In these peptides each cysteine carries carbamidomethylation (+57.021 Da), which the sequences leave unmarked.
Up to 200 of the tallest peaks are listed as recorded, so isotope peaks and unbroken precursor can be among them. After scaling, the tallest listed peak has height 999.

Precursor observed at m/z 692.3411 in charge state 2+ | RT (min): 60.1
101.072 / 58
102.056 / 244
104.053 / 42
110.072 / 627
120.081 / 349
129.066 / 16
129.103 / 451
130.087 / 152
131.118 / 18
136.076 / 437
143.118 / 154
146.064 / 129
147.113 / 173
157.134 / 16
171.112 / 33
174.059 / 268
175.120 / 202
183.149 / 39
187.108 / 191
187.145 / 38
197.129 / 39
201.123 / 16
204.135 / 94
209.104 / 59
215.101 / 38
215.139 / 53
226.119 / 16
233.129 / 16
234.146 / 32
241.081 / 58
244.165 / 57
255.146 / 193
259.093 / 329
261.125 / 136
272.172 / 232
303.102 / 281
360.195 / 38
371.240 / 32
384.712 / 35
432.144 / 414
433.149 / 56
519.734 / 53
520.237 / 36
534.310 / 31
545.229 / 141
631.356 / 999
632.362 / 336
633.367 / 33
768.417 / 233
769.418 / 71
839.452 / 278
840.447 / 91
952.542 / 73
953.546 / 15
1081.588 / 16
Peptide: (ac)-MEELAHPYVPR (99%)
Modified residues: acetylation on the N-terminus
Molecular formula: C62H94N16O18S
Precursor error: +1.7 ppm
Cleavages seen: 10 of 10
Order taken from the database: none
Fragment assignments: y1 at 175.12 | y2 at 272.17 | y3 at 371.24 | y4 at 534.31 | y5 at 631.36 | y6 at 768.42 | y6^2+ at 384.71 | y7 at 839.45 | y8 at 952.54 | y9 at 1081.59 | b1 at 174.06 | b2 at 303.10 | b3 at 432.14 | b4 at 545.23 | y2-NH3 at 255.15 | a1 at 146.06 | int. VP at 197.13 | int. AH at 209.10 | int. PY-CO at 233.13 | int. EE-H2O at 241.08 | int. EE at 259.09 | int. PY at 261.13 | int. PYV at 360.20 | E immonium at 102.06 | M immonium at 104.05 | H immonium at 110.07 | Y immonium at 136.08 | b3 isotope at 433.15 | y5 isotope at 632.36 | y5 2nd isotope at 633.37 | y6 isotope at 769.42 | y8 isotope at 953.55

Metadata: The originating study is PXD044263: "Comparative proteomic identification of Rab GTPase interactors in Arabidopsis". Organism of origin: Arabidopsis thaliana. Sample conditions: strain: Col-0; material: roots; treatment: naphthyl acetic acid; dose: 5 µM; time: 3 days after treatment (17 days growth); medium: 0.3x Murashige and Skoog, 1% sucrose, liquid; extract: anti-GFP co-immunoprecipitation of crosslinked microsomes. Cleavage enzyme: trypsin. Measured on Q Exactive.